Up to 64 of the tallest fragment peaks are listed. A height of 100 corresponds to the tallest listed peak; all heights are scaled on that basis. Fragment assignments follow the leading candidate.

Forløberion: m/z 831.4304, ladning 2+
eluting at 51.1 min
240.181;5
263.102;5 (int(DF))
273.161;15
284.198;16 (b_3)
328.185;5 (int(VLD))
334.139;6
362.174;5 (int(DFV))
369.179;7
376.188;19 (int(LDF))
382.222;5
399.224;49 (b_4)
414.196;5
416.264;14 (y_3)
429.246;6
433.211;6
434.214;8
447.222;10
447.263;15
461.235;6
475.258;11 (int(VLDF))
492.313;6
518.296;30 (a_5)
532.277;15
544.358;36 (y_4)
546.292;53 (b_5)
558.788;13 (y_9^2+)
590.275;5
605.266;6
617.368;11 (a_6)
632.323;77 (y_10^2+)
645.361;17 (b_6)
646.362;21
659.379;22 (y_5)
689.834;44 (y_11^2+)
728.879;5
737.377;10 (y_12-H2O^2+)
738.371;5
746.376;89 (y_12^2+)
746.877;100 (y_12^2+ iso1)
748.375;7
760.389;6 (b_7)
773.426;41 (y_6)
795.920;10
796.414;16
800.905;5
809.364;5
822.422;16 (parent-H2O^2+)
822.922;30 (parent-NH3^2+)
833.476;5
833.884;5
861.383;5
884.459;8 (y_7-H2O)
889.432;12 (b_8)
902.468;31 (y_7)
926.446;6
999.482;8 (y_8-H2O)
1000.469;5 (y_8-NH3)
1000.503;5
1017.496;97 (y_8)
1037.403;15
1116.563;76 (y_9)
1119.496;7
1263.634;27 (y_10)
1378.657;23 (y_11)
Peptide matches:
* AVLDFVDENDKQIR - 99%
PTMs: none
Explained intensity: 80%
Bond coverage: 10 of 13
Observed mass: 1660.846 Da
Order taken from the database: A1-V2, Q12-R14

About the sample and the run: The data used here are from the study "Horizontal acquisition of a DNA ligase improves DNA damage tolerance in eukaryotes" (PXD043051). The origin of the sample is Adineta vaga. Proteolysis was carried out with trypsin. Instrument for these spectra: timsTOF Pro.